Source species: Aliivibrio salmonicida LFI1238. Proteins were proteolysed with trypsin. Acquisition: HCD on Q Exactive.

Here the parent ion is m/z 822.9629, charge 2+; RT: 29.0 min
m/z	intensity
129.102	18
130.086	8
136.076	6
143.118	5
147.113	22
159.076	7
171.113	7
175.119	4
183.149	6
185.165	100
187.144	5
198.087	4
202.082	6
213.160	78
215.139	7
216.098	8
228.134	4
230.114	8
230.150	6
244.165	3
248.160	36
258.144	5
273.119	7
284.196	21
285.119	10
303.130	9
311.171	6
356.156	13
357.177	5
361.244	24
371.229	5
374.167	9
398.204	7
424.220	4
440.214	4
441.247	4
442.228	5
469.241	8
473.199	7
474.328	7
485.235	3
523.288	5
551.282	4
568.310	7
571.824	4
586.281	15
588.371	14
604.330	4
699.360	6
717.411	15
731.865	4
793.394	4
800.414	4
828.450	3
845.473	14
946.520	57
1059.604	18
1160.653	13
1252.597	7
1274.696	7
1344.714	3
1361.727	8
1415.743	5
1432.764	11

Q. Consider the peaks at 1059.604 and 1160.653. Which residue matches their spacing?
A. A difference of 101.049 is observed; it matches threonine (T), residue mass 101.048.

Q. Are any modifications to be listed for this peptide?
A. None to report.

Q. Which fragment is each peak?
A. y1 = 147.113; y2 = 248.160; y3 = 361.244; y4 = 474.328; y5 = 588.371; y6 = 717.411; y7 = 845.473; y8 = 946.520; y9 = 1059.604; y10 = 1160.653; y11 = 1274.696; y12 = 1361.727; y13 = 1432.764; b2 = 213.160; b3 = 284.196; b4 = 371.229; y1-H2O = 129.102; y1-NH3 = 130.086; y2-H2O = 230.150; y7-NH3 = 828.450; y10-H2O²⁺ = 571.824; y13-NH3 = 1415.743; b6-H2O = 568.310; a2 = 185.165; internal-VA-CO = 143.118; internal-AS = 159.076; internal-VA = 171.113; internal-TI-CO = 187.144; internal-NT-H2O = 198.087; internal-SN = 202.082; internal-TI = 215.139; internal-NT = 216.098; internal-NI = 228.134; internal-TQ = 230.114; internal-VAS = 258.144; internal-ASN = 273.119; internal-SNT-H2O = 285.119; internal-SNT = 303.130; internal-ENI = 357.177; internal-ASNT = 374.167; internal-TQEN = 473.199; internal-QENI = 485.235

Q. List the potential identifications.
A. LVASNTITQENIITK
Confidence: secure